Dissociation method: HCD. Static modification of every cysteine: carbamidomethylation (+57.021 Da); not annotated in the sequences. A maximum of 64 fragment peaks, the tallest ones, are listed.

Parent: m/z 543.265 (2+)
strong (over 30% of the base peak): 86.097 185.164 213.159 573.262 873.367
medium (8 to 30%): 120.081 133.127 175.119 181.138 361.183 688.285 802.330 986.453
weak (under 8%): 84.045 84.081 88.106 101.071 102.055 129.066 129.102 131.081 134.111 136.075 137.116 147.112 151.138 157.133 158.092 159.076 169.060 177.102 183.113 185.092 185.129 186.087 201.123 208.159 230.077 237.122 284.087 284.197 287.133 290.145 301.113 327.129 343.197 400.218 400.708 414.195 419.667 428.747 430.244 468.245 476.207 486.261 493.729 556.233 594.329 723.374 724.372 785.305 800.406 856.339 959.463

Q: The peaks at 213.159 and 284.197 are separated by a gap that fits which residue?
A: Measured gap 71.038 versus residue mass 71.037: a match to alanine (A).

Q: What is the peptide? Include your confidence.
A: VLANDPDADR, probability 0.99

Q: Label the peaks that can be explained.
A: {"y1": 175.12, "y2": 290.15, "y3": 361.18, "y4": 476.21, "y5": 573.26, "y5++": 287.13, "y6": 688.29, "y7": 802.33, "y8": 873.37, "y9": 986.45, "y9++": 493.73, "b2": 213.16, "b3": 284.20, "y1-NH3": 158.09, "y5-NH3": 556.23, "y7-NH3": 785.31, "y8-NH3": 856.34, "a2": 185.16, "int. LA-CO": 157.13, "int. LA": 185.13, "int. AN": 186.09, "int. ND": 230.08, "int. AND": 301.11, "int. NDP": 327.13, "int. LAND": 414.20, "imm. L/I": 86.10}